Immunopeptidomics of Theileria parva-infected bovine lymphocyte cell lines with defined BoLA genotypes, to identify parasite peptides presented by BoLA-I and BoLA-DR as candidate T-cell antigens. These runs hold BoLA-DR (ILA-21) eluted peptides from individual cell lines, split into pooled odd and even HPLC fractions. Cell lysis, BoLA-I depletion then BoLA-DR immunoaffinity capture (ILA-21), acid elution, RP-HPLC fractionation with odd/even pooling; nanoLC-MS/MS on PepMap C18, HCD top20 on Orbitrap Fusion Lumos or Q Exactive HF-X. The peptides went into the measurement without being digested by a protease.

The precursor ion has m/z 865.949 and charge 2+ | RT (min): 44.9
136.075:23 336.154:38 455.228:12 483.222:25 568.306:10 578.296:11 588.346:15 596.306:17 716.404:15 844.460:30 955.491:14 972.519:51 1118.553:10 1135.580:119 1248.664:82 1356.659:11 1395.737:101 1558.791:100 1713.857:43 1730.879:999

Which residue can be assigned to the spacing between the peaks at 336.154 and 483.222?
A gap of 147.068 fits phenylalanine (F), residue mass 147.068.

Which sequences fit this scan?
TAYFLYQQQGRLDK
Conf.: 0.99

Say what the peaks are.
136.075  imm. Y
336.154  b3
455.228  a4
483.222  b4
578.296  b5-H2O
588.346  y5
596.306  b5
716.404  y6
844.460  y7
955.491  y8-NH3
972.519  y8
1118.553  y9-NH3
1135.580  y9
1248.664  y10
1356.659  b11
1395.737  y11
1558.791  y12
1730.879  p

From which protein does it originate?
Ia antigen-associated invariant chain (CD74, A0A3Q1MEG8), residues 51 to 64; it is shared, with other genes numbering 1.

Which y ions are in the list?
y5, y6, y7, y8, y9, y10, y11 and y12.

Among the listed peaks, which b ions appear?
b3, b4, b5 and b11.

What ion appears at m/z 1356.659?
The peak at m/z 1356.659 belongs to b11, i.e. the first 11 residues (TAYFLYQQQGR), charge 1+.